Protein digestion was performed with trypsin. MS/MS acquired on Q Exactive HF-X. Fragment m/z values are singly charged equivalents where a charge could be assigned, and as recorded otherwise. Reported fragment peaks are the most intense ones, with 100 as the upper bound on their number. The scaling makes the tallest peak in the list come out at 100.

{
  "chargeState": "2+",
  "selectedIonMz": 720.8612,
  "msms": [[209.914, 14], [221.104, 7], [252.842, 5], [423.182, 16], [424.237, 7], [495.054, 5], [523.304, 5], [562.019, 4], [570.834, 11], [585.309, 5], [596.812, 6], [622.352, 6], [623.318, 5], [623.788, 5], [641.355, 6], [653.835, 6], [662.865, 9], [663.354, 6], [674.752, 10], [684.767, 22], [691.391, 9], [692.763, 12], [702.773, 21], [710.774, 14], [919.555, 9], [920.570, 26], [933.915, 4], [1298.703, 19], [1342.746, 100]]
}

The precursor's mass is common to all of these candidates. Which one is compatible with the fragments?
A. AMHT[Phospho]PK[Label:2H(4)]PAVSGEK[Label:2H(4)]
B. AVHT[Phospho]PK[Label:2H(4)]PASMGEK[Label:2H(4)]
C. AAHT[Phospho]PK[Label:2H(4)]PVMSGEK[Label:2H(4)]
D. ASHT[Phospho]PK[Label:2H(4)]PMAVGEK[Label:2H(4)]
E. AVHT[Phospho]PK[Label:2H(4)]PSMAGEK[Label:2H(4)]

A

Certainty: 0.99
Fragment ions:
b4-H3PO4 423.182
y4 424.237
y5 523.304
y11-H3PO4++ 570.834
b12-H3PO4++ 596.812
y7 691.391
y9 920.570